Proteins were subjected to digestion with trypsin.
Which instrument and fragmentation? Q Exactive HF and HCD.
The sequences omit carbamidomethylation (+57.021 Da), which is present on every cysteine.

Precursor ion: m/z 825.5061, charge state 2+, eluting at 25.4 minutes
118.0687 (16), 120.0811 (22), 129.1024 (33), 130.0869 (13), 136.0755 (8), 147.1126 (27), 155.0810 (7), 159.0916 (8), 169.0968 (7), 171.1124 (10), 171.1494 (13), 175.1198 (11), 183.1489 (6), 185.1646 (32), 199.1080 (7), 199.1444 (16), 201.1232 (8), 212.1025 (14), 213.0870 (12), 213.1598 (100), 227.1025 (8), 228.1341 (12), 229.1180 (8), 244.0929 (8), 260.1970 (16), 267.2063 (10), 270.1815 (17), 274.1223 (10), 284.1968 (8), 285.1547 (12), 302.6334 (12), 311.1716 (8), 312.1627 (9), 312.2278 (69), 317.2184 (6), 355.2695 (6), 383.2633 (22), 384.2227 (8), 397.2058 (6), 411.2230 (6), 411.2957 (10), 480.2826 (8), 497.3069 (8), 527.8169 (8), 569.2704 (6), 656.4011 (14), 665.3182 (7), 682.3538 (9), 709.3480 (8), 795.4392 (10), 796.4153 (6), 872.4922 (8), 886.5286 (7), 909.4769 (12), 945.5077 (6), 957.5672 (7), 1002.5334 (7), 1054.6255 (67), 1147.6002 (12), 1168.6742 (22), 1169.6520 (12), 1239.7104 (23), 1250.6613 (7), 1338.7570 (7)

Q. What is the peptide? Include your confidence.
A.
  VLVVANPANTNALILK: very strong

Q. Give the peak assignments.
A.
- y1, 147.1126
- y2, 260.1970
- y8, 886.5286
- y9, 957.5672
- y10, 1054.6255
- y10^2+, 527.8169
- y11, 1168.6742
- y12, 1239.7104
- b2, 213.1598
- b3, 312.2278
- b4, 411.2957
- y1-H2O, 129.1024
- y1-NH3, 130.0869
- y3-H2O, 355.2695
- b12-NH3, 1147.6002
- a2, 185.1646
- PA internal, 169.0968
- VA internal, 171.1124
- VV-CO internal, 171.1494
- VV internal, 199.1444
- NP internal, 212.1025
- VVA internal, 270.1815
- VAN internal, 285.1547
- LVVA internal, 383.2633
- VVAN internal, 384.2227
- PANTNA internal, 569.2704

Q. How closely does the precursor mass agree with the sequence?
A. The deviation from the calculated m/z of 825.5011 is +6.1 ppm.

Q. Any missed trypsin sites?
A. No, none.

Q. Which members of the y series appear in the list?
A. y1, y2, y8, y9, y10, y11 and y12.